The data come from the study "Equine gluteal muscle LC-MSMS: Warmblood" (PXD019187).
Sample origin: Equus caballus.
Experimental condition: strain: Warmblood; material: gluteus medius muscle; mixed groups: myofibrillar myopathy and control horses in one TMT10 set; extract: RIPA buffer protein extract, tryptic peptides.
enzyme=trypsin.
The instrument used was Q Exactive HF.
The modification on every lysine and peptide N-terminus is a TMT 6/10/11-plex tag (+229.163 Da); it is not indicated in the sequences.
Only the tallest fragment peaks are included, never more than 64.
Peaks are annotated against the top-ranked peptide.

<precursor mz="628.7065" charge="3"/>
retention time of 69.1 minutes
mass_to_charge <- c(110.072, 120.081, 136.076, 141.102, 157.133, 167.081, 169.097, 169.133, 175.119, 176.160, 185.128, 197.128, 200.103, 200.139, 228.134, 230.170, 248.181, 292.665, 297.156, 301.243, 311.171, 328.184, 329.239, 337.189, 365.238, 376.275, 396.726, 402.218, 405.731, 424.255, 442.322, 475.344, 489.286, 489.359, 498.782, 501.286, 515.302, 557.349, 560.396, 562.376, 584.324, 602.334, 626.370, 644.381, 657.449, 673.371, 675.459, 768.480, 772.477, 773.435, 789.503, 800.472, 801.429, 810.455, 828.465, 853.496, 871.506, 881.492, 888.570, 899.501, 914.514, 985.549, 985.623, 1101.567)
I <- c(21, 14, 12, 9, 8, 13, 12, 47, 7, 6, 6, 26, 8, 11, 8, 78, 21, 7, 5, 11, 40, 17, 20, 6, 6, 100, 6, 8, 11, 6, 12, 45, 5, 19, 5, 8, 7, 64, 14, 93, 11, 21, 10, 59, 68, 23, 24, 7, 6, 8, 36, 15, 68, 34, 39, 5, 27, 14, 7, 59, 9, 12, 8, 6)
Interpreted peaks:
m/z 376.275: y1 +K
m/z 475.344: y2 +V
m/z 562.376: y3 +S
m/z 675.459: y4 +L
m/z 789.503: y5 +N
m/z 888.570: y6 +V
m/z 985.623: y7 +P
m/z 329.239: b1 +V
m/z 442.322: b2 +L
m/z 557.349: b3 +D
m/z 644.381: b4 +S
m/z 828.465: b6 +PS
m/z 899.501: b7 +A
m/z 657.449: y4-H2O
m/z 772.477: y5-NH3
m/z 626.370: b4-H2O
m/z 810.455: b6-H2O
m/z 881.492: b7-H2O
m/z 301.243: a1
m/z 800.472: a6
m/z 871.506: a7
m/z 141.102: int(AP-CO)
m/z 169.097: int(AP)
m/z 169.133: int(PV-CO)
m/z 197.128: int(PV)
m/z 200.139: int(NL-CO)
m/z 228.134: int(NL)
m/z 311.171: int(PVN)
m/z 424.255: int(PVNL)
m/z 230.170: tag ion
Candidates:
#1 VLDSPSAPVNLSVK 0.99
Modified residues: only the fixed ones | Mass error: -8.3 ppm | Cleavages seen: 12 of 13 | Precursor neutral mass: 1883.098 Da | Stretches of unproven order: P5-S6
Looks chimeric with: GDVTAQIALQPALK [z=3] - b2 402.218, y2 489.359, b3 501.286, y3 560.396, b4 602.334, b5 673.371, b6 801.429, b7 914.514, b8 985.549